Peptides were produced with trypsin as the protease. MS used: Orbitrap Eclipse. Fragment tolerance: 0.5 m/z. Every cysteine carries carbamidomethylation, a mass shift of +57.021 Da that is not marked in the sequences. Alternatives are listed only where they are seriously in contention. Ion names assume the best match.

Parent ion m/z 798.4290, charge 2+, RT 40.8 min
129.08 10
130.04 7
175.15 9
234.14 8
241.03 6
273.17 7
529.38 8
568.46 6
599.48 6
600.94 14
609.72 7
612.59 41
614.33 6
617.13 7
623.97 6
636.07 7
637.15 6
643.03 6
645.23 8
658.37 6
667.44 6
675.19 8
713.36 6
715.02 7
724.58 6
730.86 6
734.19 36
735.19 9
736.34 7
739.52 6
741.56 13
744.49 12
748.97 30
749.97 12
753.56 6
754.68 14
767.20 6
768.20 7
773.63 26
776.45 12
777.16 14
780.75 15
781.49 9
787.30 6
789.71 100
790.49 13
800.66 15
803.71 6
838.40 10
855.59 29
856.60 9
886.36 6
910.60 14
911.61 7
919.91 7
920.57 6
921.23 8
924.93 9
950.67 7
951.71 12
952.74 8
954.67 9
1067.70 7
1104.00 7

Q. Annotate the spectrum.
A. 175.15 [y1]; 529.38 [b4]; 612.59 [y11²⁺]; 614.33 [a5]; 713.36 [a6]; 724.58 [b6-NH3]; 734.19 [y13²⁺]; 741.56 [b6]; 789.71 [precursor-H2O²⁺]; 838.40 [b7]; 855.59 [y8]; 856.60 [y8 iso1]; 951.71 [b8]; 952.74 [b8 iso1]; 954.67 [y9]; 1067.70 [y10]

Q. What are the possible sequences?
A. EQDRLVPLPNTSAR
Conf.: near certain, 99%
Other candidates: none in contention

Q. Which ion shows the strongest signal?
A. The peak at m/z 789.71 belongs to precursor-H2O²⁺, i.e. the whole peptide after loss of water.